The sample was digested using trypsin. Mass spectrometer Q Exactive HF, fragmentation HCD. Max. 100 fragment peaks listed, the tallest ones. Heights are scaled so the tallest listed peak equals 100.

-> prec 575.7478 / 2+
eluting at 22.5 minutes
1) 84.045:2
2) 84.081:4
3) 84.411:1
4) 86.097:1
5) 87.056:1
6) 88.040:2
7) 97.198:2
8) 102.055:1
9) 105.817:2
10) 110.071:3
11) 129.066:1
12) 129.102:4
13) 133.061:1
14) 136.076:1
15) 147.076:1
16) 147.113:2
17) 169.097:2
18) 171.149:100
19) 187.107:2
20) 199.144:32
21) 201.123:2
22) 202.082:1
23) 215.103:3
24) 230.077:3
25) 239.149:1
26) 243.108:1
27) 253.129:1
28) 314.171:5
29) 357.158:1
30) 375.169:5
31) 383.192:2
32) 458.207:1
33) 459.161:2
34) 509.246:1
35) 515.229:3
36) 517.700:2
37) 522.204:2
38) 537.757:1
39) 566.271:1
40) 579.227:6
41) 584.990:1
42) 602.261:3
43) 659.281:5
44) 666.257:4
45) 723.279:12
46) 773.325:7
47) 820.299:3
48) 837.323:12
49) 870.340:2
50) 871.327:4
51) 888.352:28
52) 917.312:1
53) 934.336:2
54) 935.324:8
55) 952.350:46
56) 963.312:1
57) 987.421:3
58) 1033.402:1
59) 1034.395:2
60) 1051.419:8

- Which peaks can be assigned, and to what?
  171.149,a2
952.350,y8
199.144,b2
888.352,y8-CH4SO
837.323,y7
723.279,y6
1051.419,y9
935.324,y8-NH3
773.325,y7-CH4SO
579.227,y4
314.171,b3
659.281,y6-CH4SO
375.169,y2
666.257,y5
84.081,imm(K-NH3)
129.102,y1-H2O
215.103,int. VD
987.421,y9-CH4SO
515.229,y4-CH4SO
820.299,y7-NH3
230.077,int. DN
602.261,y5-CH4SO
147.113,y1
934.336,y8-H2O
1034.395,y9-NH3
187.107,int. VD-CO
517.700,y9-NH3++
522.204,y3
88.040,imm(D)
87.056,imm(N)
458.207,y3-CH4SO
202.082,int. GSG
357.158,y2-H2O
1033.402,y9-H2O

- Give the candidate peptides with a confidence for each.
  VVDNGSGM[Oxidation]C[Nethylmaleimide]K - near certain, 99%

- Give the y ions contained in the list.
  y1, y2, y3, y4, y5, y6, y7, y8 and y9.

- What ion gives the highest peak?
  The signal at m/z 171.149 is annotated a2: the first 2 residues (VV), charge 1+, minus CO.

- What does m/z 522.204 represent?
  m/z 522.204 is y3: the last 3 residues (MCK), charge 1+.

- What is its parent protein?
  Actin-1 (act-1, P0DM41), residues 10 to 19; number of other genes with the same peptide: 3.